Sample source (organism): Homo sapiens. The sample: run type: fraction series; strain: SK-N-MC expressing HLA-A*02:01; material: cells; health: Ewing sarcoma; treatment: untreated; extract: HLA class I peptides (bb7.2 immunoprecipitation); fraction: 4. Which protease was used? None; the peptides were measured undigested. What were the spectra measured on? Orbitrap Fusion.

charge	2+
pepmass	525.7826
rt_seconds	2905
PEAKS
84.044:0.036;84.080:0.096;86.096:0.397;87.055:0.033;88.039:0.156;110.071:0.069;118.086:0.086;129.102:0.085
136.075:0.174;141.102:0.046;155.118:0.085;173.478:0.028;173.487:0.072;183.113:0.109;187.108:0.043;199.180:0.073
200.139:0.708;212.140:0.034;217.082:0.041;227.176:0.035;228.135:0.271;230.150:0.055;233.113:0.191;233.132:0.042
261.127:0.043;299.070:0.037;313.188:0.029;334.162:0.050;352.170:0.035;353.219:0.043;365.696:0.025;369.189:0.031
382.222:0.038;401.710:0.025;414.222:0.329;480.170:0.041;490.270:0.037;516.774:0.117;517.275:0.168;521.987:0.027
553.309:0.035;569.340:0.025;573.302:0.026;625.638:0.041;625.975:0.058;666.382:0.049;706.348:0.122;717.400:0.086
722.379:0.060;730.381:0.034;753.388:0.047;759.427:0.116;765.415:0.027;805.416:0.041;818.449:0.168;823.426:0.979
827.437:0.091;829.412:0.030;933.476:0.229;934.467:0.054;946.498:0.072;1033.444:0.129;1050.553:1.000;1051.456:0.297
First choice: NITKM[Oxidation]LTDV (prob. 90%)
Elemental formula: C44H79N11O16S; Calculated monoisotopic mass: 1049.5427 Da; Mass error: +7.6 ppm; Matched intensity: 64%; Bonds covered: 5 of 8; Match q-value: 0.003; Protein match: Potassium voltage-gated channel subfamily A member 2 (KCNA2, P16389); Protein's organism: Homo sapiens
Peak assignments:
imm. K-NH3	84.08
imm. L/I	86.10
a1	87.06
imm. D	88.04
y1	118.09
a2	200.14
int. TK-H2O	212.14
int. TD	217.08
b2	228.14
int. TK	230.15
y2	233.11
int. M[Oxidation]L-CO	233.13
int. M[Oxidation]L	261.13
y3	334.16
int. ITKM[Oxidation]	490.27
parent-H2O++	516.77
b6	717.40
y6	722.38
y7-CH4SO	759.43
y7-H2O	805.42
b7	818.45
y7	823.43
b8	933.48
parent	1050.55